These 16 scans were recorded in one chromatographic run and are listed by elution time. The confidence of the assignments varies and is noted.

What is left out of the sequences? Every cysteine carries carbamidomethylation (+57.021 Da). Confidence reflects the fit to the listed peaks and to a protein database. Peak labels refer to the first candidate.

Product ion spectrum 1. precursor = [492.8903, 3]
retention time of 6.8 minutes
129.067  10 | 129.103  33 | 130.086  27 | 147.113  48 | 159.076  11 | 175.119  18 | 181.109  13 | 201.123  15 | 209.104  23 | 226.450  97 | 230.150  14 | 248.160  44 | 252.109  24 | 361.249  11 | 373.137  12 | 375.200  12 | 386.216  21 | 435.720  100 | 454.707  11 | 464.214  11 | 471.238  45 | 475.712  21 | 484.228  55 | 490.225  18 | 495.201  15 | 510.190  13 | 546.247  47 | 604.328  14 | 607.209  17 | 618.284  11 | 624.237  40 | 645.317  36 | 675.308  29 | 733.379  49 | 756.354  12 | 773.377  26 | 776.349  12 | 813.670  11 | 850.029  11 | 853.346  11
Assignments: 175.119 y1, 201.123 b2, 375.200 y3, 490.225 y4, 618.284 y5, 675.308 y6, 776.349 y7
Candidate peptides:
1) VTADGEQTGQDAER (highly likely, 90%)
Theoretical neutral mass: 1475.6488 Da | Error: +0.2 ppm | Protein: Laminin subunit alpha-2 (LAMA2, P24043) | Position in protein: 1657-1670 | Order not shown by the fragments: V1-T2, A3-Q7, A12-E13

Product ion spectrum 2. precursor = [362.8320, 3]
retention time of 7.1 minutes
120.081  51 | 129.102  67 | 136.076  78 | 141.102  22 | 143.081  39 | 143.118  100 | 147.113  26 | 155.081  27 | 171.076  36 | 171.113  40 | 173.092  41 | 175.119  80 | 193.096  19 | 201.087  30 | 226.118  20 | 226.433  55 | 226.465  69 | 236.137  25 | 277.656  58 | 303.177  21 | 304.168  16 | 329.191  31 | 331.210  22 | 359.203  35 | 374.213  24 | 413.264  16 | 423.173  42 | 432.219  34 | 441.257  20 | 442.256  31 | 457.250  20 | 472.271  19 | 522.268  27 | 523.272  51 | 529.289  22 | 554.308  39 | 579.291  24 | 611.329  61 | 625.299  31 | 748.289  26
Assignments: 129.102 y1-18, 143.118 a2, 147.113 y1, 171.113 b2, 423.173 y7^2+, 748.289 y6
Candidate peptides:
1) GLAPGSCHCK (highly likely, 90%)
Theoretical neutral mass: 1085.4746 Da | Error: -0.4 ppm | Protein: Laminin subunit alpha-2 (LAMA2, P24043) | Position in protein: 436-445 | Order not shown by the fragments: G1-L2, G5-C9

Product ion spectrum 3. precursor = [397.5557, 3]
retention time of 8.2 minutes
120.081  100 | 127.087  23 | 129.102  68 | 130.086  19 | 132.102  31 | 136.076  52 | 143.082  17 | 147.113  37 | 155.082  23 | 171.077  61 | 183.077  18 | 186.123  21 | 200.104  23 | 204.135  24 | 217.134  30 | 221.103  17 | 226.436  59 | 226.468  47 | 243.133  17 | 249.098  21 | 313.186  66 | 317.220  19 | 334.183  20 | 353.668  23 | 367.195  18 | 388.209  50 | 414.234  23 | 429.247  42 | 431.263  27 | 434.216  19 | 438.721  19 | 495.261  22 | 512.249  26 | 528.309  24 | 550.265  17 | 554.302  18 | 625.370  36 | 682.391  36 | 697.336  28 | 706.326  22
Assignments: 129.102 y1-18, 130.086 y1-17, 147.113 y1, 186.123 y2-18, 204.135 y2, 313.186 y7^2+, 414.234 y5-17, 431.263 y5, 625.370 y7, 682.391 y8
Candidate peptides:
1) GSLGPPGPPGLGGK (highly likely, 90%)
Theoretical neutral mass: 1189.6455 Da | Error: -0.2 ppm | Protein: Collagen alpha-3(IX) chain (COL9A3, Q14050) | Position in protein: 104-117 | Order not shown by the fragments: G1-P6, G10-G12

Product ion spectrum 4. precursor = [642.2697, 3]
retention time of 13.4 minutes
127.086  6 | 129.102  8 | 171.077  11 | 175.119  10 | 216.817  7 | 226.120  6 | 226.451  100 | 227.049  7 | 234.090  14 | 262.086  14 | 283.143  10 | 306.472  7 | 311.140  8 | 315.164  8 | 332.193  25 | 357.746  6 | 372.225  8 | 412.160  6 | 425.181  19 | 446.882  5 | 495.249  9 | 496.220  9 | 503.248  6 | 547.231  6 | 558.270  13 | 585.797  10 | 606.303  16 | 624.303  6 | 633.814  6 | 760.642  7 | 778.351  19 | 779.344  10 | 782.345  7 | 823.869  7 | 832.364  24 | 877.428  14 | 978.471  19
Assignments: 175.119 y1, 234.090 a2, 262.086 b2, 425.181 int. DTAH, 558.270 y10^2+, 606.303 y5, 778.351 y7, 832.364 y15^2+, 877.428 y8, 978.471 y9
Candidate peptides:
1) TCTCDTAHTVGDGLTCR (highly likely, 90%)
Theoretical neutral mass: 1923.7873 Da | Error: -0.0 ppm | Protein: Stabilin-1 (STAB1, Q9NY15) | Position in protein: 1566-1582 | Order not shown by the fragments: T1-C2, T3-A7, G11-D12, G13-C16

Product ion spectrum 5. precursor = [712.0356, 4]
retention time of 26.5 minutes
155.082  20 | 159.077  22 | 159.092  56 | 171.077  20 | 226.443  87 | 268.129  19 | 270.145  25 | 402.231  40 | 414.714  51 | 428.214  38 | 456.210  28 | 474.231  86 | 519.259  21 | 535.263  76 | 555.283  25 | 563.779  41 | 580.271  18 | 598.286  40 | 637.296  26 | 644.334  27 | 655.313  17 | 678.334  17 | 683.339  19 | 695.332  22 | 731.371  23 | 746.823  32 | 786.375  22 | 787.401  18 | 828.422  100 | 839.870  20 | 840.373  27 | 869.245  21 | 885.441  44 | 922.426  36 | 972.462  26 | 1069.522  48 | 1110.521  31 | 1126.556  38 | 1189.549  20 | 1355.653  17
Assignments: 159.092 W immonium, 402.231 y4, 746.823 y13^2+, 787.401 y7, 839.870 y14^2+, 840.373 y14^2+ iso1, 869.245 b7
Candidate peptides:
1) MDACCCAVGAAWGTECEECPKPGTK (about even, 60%)

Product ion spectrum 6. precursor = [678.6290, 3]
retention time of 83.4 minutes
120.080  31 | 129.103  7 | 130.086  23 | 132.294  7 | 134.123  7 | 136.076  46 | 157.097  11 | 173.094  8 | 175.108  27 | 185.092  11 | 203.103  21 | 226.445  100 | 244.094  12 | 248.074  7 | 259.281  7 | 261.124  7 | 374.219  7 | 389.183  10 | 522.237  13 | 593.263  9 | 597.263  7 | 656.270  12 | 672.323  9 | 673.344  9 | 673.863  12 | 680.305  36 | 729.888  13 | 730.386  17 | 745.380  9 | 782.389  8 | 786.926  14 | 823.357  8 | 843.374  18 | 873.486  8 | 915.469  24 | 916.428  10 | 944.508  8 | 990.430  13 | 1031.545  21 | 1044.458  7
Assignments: 120.080 F immonium, 129.103 y1-18, 130.086 y1-17, 136.076 Y immonium, 244.094 b3, 389.183 int. PYQ, 522.237 y4, 593.263 y5, 656.270 b6, 680.305 y6, 843.374 y7, 990.430 y8, 1044.458 b9
Candidate peptides:
1) ADGPWEPYQFYSASCQK (highly likely, 90%)
Theoretical neutral mass: 2032.8625 Da | Error: +1.3 ppm | Protein: Laminin subunit gamma-3 (LAMC3, Q9Y6N6) | Position in protein: 153-169 | Order not shown by the fragments: A1-G3, P4-E6, P7-Q9, S14-K17

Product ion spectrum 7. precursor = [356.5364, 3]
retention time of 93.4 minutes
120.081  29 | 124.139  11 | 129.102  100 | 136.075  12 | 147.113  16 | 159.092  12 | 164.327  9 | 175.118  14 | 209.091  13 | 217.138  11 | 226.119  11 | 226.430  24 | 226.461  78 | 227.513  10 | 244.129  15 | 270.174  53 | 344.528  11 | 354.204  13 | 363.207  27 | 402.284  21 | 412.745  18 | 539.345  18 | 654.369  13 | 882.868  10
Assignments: 129.102 y1-18, 147.113 y1, 226.119 b2-18, 244.129 b2, 270.174 y4^2+, 354.204 y6-18^2+, 363.207 y6^2+, 402.284 y3, 412.745 y7^2+, 539.345 y4, 654.369 y5
Candidate peptides:
1) DKVADHRVK (almost certain, 99%)
Theoretical neutral mass: 1066.5883 Da | Error: -0.9 ppm | Protein: Laminin subunit gamma-1 (LAMC1, P11047) | Position in protein: 1040-1048 | Order not shown by the fragments: D1-K2, R7-V8

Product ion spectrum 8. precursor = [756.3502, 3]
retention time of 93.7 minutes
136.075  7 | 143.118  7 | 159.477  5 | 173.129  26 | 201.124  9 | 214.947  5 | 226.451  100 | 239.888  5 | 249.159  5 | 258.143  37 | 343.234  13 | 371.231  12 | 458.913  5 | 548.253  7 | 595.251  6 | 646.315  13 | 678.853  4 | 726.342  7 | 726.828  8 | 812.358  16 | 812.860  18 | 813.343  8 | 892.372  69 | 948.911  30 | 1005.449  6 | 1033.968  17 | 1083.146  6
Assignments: 136.075 Y immonium, 173.129 a2, 201.124 b2, 258.143 b3, 343.234 a4, 371.231 b4, 548.253 y9^2+, 646.315 y11^2+, 726.342 y12^2+, 812.358 y14^2+, 812.860 y14^2+ iso1, 892.372 y15^2+, 948.911 y16^2+, 1005.449 y17^2+, 1033.968 y18^2+
Candidate peptides:
1) SLGLICDGCPVGYTGPRCER (highly likely, 90%)
Theoretical neutral mass: 2266.0293 Da | Error: -0.2 ppm | Protein: Laminin subunit alpha-2 (LAMA2, P24043) | Position in protein: 827-846 | Order not shown by the fragments: S1-L2, D7-G8, P10-V11, G12-R20

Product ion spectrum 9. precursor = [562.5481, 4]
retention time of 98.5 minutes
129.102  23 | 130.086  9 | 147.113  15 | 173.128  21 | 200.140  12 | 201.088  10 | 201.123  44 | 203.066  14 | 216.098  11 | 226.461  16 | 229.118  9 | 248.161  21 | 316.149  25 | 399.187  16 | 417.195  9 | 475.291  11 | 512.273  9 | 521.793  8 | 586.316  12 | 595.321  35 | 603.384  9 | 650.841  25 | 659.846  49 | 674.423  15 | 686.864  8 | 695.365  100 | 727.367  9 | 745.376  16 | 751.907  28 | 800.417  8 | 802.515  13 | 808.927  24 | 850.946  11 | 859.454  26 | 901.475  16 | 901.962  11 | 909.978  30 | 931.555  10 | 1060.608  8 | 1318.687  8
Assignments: 129.102 y1-18, 130.086 y1-17, 147.113 y1, 173.128 a2, 200.140 int. KA, 201.088 int. AE, 201.123 b2, 203.066 int. SD, 216.098 int. TN, 229.118 int. DL, 248.161 y2, 316.149 b3, 417.195 int. SDLT, 475.291 y4, 512.273 b5-18, 521.793 y9-18^2+, 586.316 y10-18^2+, 595.321 y10^2+, 603.384 y5, 650.841 y11-18^2+, 659.846 y11^2+, 674.423 y6, 695.365 y12^2+, 727.367 b7-18, 745.376 b7, 751.907 y13^2+, 800.417 y14-17^2+, 802.515 y7, 808.927 y14^2+, 850.946 y15-17^2+, 859.454 y15^2+, 909.978 y16^2+, 931.555 y8, 1060.608 y9, 1318.687 y11
Candidate peptides:
1) ISDLTTNLAEEEEKAKNLTK (almost certain, 99%)
Theoretical neutral mass: 2246.1642 Da | Error: -0.4 ppm | Protein: Myosin-11 (MYH11, P35749) | Position in protein: 1008-1027 | Order not shown by the fragments: I1-S2, N17-L18

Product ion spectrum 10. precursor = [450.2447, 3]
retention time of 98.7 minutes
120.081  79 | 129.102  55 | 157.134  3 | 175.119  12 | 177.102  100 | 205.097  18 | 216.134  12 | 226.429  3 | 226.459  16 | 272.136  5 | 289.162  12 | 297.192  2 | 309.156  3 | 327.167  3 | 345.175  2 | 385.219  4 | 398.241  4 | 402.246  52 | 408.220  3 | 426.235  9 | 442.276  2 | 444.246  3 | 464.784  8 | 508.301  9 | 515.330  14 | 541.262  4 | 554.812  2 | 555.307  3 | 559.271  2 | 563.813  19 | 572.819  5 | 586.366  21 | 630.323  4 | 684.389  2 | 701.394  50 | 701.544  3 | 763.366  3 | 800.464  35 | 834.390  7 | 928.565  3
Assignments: 120.081 F immonium, 175.119 y1, 177.102 a2, 205.097 b2, 216.134 int. SK, 272.136 y2-17, 289.162 y2, 327.167 int. ESK-18, 345.175 int. ESK, 385.219 y3-17, 402.246 y3, 444.246 precursor-18^3+, 464.784 y8^2+, 508.301 y9^2+, 515.330 y4, 563.813 y10-18^2+, 572.819 y10^2+, 586.366 y5, 630.323 b6-18, 701.394 y6, 763.366 b7, 800.464 y7, 928.565 y8
Candidate peptides:
1) GFESKVDAILNR (almost certain, 99%)
Theoretical neutral mass: 1347.7147 Da | Error: -1.8 ppm | Protein: Collagen alpha-3(VI) chain (COL6A3, P12111) | Position in protein: 1857-1868 | Order not shown by the fragments: G1-F2

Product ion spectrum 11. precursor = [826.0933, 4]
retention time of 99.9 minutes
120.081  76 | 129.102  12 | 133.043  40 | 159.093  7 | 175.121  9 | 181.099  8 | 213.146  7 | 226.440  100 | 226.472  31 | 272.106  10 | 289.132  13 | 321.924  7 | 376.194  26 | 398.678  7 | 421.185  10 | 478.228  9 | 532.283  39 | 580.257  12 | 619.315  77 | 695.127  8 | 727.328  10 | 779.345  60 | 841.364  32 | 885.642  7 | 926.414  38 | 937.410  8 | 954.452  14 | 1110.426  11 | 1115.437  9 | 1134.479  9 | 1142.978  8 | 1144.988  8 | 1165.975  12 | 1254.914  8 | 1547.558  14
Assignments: 120.081 F immonium, 133.043 a1, 159.093 W immonium, 175.121 y1, 272.106 b2-17, 289.132 b2, 376.194 y3, 421.185 b7^2+, 532.283 y5, 580.257 b5, 619.315 y6, 727.328 b6, 779.345 y7, 841.364 b7, 926.414 y8, 937.410 b8-17, 954.452 b8, 1110.426 y18^2+, 1547.558 y13
Candidate peptides:
1) CKSGFFNLQEDNWKGCDECFCSGVSNR (almost certain, 99%)
Theoretical neutral mass: 3300.3481 Da | Error: -1.2 ppm | Protein: Laminin subunit alpha-2 (LAMA2, P24043) | Position in protein: 500-526 | Order not shown by the fragments: C1-K2, S3-F5, E10-K14, G15-C19, G23-V24, S25-N26

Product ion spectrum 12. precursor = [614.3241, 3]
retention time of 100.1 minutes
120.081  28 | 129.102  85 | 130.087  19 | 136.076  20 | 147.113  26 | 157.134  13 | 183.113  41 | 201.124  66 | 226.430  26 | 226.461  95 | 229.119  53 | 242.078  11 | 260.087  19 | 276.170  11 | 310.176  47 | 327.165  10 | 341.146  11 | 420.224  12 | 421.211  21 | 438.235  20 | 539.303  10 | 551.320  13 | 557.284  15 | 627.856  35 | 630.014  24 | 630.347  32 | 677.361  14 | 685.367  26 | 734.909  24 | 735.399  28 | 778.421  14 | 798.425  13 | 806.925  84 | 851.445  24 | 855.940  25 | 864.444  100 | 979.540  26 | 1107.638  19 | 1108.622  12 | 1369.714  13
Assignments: 120.081 F immonium, 129.102 y1-18, 130.087 y1-17, 136.076 Y immonium, 147.113 y1, 201.124 a2, 229.119 b2, 242.078 int. DGS-18, 260.087 int. DGS, 276.170 int. FK, 310.176 y2, 420.224 y3-18, 421.211 y3-17, 438.235 y3, 551.320 y4, 627.856 y9^2+, 685.367 y10^2+, 734.909 y11^2+, 778.421 y12^2+, 798.425 y13-17^2+, 806.925 y13^2+, 851.445 y6, 855.940 y14-17^2+, 864.444 y14^2+, 979.540 y7, 1107.638 y8, 1369.714 y10
Candidate peptides:
1) LDGSVDFKKNWIQYK (almost certain, 99%)
Theoretical neutral mass: 1839.9519 Da | Error: -0.8 ppm | Protein: Fibrinogen gamma chain (FGG, P02679) | Position in protein: 224-238 | Order not shown by the fragments: N10-W11

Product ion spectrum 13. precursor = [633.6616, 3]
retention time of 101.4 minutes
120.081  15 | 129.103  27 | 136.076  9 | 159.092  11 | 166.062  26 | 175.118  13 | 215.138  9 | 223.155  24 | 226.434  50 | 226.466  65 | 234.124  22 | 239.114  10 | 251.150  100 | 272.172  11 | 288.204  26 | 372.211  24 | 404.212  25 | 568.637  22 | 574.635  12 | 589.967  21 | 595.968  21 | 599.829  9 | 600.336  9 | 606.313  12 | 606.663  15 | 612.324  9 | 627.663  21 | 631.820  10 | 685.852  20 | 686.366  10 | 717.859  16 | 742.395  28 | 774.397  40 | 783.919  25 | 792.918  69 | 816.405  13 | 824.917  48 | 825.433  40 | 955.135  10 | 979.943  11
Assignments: 175.118 y1, 223.155 a2, 251.150 b2, 288.204 y2, 372.211 y6-64^2+, 404.212 y6^2+, 595.968 y15^3+, 599.829 y10-64^2+, 627.663 precursor-18^3+, 631.820 y10^2+, 685.852 y12-64^2+, 717.859 y12^2+, 742.395 y13-64^2+, 774.397 y13^2+, 792.918 y14-64^2+, 816.405 y14-17^2+, 824.917 y14^2+
Candidate peptides:
1) LHTLGDNLLDSRM[Oxidation]EIR (highly likely, 90%)
Theoretical neutral mass: 1897.9680 Da | Error: -2.6 ppm | Protein: Laminin subunit beta-1 (LAMB1, P07942) | Position in protein: 240-255 | Order not shown by the fragments: G5-D6, N7-D10, S11-E14

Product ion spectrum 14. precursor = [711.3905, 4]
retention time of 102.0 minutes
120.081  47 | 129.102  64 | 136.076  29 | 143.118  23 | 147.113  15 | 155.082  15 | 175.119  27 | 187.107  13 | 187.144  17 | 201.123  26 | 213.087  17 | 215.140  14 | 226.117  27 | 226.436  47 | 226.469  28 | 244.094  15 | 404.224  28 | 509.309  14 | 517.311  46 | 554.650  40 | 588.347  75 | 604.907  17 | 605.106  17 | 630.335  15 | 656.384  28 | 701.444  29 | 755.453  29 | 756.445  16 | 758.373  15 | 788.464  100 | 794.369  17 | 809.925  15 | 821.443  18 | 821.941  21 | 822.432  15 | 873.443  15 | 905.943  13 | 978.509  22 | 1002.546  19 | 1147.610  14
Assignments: 120.081 F immonium, 175.119 y1, 187.107 int. SV, 187.144 int. IT-28, 201.123 int. SL, 215.140 int. IT, 226.117 int. PQ, 244.094 int. QD, 404.224 y3, 509.309 b5, 517.311 y4, 588.347 y5, 656.384 b6, 701.444 y6, 755.453 b7, 788.464 y7, 821.443 b16^2+, 821.941 b16^2+ iso1, 978.509 b19^2+, 1002.546 y9
Candidate peptides:
1) VPQIAFVITGGKSVEDAQDVSLALTQR (highly likely, 90%)
Theoretical neutral mass: 2841.5236 Da | Error: +3.3 ppm | Protein: Collagen alpha-3(VI) chain (COL6A3, P12111) | Position in protein: 1743-1769 | Order not shown by the fragments: V1-A5, I8-D16, A17-Q18, T25-Q26

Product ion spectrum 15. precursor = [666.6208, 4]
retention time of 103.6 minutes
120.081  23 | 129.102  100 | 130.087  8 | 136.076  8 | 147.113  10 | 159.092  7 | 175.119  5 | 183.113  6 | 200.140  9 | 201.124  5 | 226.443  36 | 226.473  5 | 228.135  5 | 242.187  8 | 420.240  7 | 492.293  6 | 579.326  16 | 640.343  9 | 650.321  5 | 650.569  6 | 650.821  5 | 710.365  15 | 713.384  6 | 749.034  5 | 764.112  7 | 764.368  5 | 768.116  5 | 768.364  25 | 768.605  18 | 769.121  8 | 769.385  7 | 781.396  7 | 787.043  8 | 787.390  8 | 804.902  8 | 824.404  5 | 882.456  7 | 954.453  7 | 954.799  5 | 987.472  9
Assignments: 120.081 F immonium, 175.119 y1, 242.187 b2, 492.293 y4, 579.326 y5, 710.365 y6, 781.396 y7, 882.456 y8
Candidate peptides:
1) IKNLQVALTSKQQSLETAMSFVAR (highly likely, 90%)
Theoretical neutral mass: 2662.4476 Da | Error: +2.4 ppm | Protein: Collagen alpha-3(VI) chain (COL6A3, P12111) | Position in protein: 2473-2496 | Order not shown by the fragments: I1-K2, N3-E16, F21-A23

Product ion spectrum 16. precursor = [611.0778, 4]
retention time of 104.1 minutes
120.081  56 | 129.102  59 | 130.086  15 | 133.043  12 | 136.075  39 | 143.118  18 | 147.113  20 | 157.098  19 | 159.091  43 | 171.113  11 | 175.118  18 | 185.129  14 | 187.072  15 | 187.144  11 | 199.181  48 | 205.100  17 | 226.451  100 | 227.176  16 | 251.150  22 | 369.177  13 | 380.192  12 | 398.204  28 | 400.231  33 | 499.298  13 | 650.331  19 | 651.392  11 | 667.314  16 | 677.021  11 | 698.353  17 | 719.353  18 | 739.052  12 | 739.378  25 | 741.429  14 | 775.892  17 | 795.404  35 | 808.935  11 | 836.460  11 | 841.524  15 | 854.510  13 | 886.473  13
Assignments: 129.102 y1-18, 130.086 y1-17, 147.113 y1, 199.181 a2, 227.176 b2, 677.021 y18^3+, 739.052 y20^3+, 741.429 y6-18, 886.473 y15^2+
Candidate peptides:
1) IIADADATVKNLEQEADRLIDK (about even, 60%)

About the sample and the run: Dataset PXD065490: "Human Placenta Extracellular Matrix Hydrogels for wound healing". Organism: Homo sapiens. Experimental condition: material: decellularized placental extracellular matrix. Digestion protease: trypsin. Spectrometer: Orbitrap Exploris 480.